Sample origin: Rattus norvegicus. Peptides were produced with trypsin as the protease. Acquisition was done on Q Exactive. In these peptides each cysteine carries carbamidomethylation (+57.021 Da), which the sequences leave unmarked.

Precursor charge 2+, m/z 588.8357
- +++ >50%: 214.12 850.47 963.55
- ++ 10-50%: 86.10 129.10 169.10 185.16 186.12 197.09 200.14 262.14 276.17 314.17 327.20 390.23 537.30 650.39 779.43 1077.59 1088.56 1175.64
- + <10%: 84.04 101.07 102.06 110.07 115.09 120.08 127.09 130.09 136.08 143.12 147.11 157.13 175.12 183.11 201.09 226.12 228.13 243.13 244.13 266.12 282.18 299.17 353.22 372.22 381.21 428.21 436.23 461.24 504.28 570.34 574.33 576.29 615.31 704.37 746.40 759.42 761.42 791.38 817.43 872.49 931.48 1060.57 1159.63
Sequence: VNLAELFKDK (prob. 0.99)
PTMs: none; Matched intensity: 78%; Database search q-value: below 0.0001; Source protein: Peroxiredoxin-5, mitochondrial (Prdx5, Q9R063); Residues: 75-84; Observed mass: 1175.657 Da; Residues whose order the peaks leave open: none
Fragment assignments: 84.04 [immonium E-H2O], 86.10 [immonium L/I], 102.06 [immonium E], 120.08 [immonium F], 129.10 [y1-H2O+], 130.09 [y1-NH3+], 147.11 [y1+], 186.12 [a2+], 197.09 [b2-NH3+], 200.14 [NL-CO internal], 201.09 [AE internal], 214.12 [b2+], 228.13 [NL internal], 243.13 [EL internal], 244.13 [y2-H2O+], 262.14 [y2+], 276.17 [FK internal], 299.17 [NLA internal], 314.17 [LAE internal], 327.20 [b3+], 372.22 [y3-H2O+], 381.21 [b4-NH3+], 390.23 [y3+], 428.21 [NLAE internal], 461.24 [AELF internal], 504.28 [LFKD internal], 537.30 [y4+], 650.39 [y5+], 761.42 [y6-H2O+], 779.43 [y6+], 850.47 [y7+], 963.55 [y8+], 1060.57 [y9-NH3+], 1077.59 [y9+]